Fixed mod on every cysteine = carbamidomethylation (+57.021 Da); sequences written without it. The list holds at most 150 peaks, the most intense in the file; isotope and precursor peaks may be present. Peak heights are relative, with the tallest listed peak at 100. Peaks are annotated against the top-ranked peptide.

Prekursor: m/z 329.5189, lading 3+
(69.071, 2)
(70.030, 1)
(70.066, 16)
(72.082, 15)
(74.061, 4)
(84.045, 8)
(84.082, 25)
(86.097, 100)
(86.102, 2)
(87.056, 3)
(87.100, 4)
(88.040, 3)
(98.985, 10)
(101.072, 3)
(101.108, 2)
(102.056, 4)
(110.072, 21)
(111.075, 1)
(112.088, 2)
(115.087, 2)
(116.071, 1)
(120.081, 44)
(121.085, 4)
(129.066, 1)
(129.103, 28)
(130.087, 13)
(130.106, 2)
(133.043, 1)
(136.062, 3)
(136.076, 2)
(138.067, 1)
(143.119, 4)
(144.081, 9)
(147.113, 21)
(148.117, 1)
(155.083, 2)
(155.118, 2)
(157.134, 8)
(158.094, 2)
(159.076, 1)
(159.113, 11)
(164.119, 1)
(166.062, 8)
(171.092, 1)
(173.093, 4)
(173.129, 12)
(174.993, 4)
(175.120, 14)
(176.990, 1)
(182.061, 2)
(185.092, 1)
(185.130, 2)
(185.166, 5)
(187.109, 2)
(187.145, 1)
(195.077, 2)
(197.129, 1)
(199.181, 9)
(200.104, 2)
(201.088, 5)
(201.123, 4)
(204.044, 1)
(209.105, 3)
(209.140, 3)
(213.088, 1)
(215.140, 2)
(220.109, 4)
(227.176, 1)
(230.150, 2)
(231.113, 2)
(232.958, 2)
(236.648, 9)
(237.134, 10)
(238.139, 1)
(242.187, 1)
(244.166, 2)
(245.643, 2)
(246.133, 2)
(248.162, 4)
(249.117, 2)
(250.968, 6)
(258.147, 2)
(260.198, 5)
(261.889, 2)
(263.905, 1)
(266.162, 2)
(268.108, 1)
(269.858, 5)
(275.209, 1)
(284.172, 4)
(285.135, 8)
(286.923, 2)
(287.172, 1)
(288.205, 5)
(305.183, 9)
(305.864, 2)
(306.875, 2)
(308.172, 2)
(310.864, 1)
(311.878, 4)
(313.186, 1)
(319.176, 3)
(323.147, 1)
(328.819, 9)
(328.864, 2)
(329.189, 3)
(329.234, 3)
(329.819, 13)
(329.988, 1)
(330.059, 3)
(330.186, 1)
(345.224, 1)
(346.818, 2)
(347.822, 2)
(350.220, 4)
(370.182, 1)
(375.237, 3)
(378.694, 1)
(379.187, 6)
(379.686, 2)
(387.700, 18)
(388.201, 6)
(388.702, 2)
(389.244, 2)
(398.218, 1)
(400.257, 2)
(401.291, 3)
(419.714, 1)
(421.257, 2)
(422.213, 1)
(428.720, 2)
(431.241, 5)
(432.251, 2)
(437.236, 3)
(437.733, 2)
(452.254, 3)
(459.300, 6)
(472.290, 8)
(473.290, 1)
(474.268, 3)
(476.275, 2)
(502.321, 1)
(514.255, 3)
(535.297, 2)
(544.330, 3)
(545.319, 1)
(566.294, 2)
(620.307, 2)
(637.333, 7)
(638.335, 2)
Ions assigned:
  72.082 immonium V
  74.061 y1^2
  84.082 immonium K-NH3
  86.097 immonium L/I
  87.056 immonium N
  87.100 immonium L/I 13C
  101.108 immonium K
  110.072 immonium H
  111.075 immonium H 13C
  116.071 y2-NH3^2
  120.081 immonium F
  121.085 immonium F 13C
  129.103 y1-H2O
  130.087 y1-NH3
  130.106 y1-H2O 13C
  147.113 y1
  148.117 y1 13C
  159.076 internal GT
  185.166 a2
  209.105 internal HA
  209.140 internal VH-CO
  230.150 y2-H2O
  237.134 internal VH
  238.139 internal VH 13C
  248.162 y2
  287.172 y3-H2O
  305.183 y3
  308.172 internal VHA
  323.147 internal HAN
  350.220 b3
  378.694 y7-H2O^2
  379.187 y7-NH3^2
  379.686 y7-NH3^2 13C
  387.700 y7^2
  388.201 y7^2 13C
  388.702 y7^2 13C2
  421.257 b4
  422.213 internal VHAN
  428.720 y8-NH3^2
  437.236 y8^2
  452.254 y4
  535.297 b5
  566.294 y5
  620.307 y6-NH3
  637.333 y6
  638.335 y6 13C
Likeliest peptide: LVHANFGTK, 99%
Mods: none
Elemental formula: C45H71N13O12
Explained intensity: 53%
Bond coverage: 8 of 8
From protein: Transferrin receptor protein 1 (TFRC, P02786)
Residues: 232-240
Observed mass: 985.535 Da
Stretches of unproven order: none

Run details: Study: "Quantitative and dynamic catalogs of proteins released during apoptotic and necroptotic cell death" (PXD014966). Source species: Homo sapiens. Conditions of this sample: time: 1 h; method: label-free. Proteolytic enzyme: trypsin. For these spectra the fragmentation method was HCD.